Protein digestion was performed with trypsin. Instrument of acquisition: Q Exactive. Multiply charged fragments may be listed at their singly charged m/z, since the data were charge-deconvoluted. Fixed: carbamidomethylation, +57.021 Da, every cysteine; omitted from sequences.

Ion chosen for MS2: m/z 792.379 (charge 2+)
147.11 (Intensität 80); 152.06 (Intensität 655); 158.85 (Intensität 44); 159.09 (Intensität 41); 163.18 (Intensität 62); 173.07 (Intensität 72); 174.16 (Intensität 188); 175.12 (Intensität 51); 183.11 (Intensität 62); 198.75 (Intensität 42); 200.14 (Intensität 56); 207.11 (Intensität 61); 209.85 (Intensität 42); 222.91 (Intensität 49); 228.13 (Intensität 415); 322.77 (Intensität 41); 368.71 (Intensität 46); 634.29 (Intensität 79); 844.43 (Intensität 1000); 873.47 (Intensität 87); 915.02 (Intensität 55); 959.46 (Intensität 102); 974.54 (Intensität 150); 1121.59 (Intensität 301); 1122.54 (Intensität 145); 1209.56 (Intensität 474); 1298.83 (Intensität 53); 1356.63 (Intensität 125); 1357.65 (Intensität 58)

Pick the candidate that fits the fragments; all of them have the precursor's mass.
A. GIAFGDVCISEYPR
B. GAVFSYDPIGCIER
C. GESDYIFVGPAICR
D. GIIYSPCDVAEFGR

B.

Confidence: firm
Marked peaks:
y1 175.12
a3 200.14
b3 228.13
y5 634.29
y7 844.43
y8 959.46
y9 1122.54
y10 1209.56
y11 1356.63